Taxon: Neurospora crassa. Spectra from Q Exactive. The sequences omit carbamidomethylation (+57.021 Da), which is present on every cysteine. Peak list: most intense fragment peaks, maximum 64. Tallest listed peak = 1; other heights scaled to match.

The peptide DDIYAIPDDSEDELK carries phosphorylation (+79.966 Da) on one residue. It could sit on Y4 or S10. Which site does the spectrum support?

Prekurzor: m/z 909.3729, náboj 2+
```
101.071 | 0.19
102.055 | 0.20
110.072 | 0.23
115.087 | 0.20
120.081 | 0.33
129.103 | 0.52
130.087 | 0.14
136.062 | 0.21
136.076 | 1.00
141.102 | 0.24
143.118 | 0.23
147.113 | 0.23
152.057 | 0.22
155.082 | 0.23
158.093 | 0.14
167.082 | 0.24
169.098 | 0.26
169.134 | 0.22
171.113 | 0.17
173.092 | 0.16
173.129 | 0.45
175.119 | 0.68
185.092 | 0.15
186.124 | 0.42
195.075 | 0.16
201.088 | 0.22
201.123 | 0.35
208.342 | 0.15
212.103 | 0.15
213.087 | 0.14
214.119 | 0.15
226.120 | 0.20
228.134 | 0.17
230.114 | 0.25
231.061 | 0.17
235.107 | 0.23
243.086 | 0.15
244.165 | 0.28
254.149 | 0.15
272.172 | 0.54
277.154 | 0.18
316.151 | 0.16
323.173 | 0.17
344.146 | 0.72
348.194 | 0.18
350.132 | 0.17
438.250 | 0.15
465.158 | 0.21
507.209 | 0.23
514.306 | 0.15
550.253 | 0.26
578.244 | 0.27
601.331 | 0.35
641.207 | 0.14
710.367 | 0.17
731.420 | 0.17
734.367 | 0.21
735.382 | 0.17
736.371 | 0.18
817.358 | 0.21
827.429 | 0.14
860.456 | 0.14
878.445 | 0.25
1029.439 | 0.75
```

With the modification on S10 there is a fit to b4 at 507.209 and b5 at 578.244; with it on Y4 there is not. The answer is S10, corresponding to DDIYAIPDDS(ph)EDELK.

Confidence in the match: 99%
Labelled peaks:
102.055,Imm-E
129.103,y1-H2O
130.087,y1-NH3
136.076,Imm-Y
147.113,y1
231.061,b2
316.151,a3
344.146,b3
348.194,internal IYA
507.209,b4
550.253,a5
578.244,b5
817.358,y7-H3PO4
1029.439,y9-H3PO4